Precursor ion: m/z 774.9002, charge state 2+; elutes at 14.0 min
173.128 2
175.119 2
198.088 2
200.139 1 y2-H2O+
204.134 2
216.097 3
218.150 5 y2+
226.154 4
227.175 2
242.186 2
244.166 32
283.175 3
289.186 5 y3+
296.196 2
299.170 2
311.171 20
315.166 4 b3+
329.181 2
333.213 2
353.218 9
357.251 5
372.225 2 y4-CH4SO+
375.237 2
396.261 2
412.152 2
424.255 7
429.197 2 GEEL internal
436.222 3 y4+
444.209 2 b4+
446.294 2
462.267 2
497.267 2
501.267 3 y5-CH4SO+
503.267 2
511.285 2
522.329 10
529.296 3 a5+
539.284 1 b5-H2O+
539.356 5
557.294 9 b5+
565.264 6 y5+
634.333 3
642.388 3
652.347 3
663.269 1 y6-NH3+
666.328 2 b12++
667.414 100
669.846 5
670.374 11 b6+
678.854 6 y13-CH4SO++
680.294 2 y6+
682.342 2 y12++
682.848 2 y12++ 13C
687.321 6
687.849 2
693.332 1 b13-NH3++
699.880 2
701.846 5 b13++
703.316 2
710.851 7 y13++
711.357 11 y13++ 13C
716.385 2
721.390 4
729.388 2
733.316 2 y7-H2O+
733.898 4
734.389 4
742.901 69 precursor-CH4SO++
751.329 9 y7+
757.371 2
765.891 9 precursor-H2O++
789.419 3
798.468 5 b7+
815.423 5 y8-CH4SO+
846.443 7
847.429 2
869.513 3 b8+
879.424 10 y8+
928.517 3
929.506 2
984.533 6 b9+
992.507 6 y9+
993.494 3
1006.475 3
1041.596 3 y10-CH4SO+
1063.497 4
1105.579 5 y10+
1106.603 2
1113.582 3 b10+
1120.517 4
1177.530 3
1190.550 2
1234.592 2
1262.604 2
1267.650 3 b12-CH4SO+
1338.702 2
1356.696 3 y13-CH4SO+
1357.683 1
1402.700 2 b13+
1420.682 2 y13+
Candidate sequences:
1) KGEELLKADEM[+15.9949]AAK, probability 99%
Modifications: oxidation on M11; Theoretical neutral mass: 1547.7865 Da; Backbone bonds with an ion: 13 of 13; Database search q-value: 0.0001; Neutral mass: 1547.786 Da

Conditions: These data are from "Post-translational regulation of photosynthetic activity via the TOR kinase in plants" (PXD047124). In terms of species, the sample is from Nicotiana benthamiana. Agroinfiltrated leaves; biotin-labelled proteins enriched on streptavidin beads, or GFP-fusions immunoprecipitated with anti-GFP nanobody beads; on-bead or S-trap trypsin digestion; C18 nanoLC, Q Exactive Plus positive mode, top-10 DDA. Experimental condition: material: leaf; treatment: biotin labelling; extract: streptavidin enrichment of biotinylated proteins. Proteolysis: trypsin. Fragmentation was done with HCD.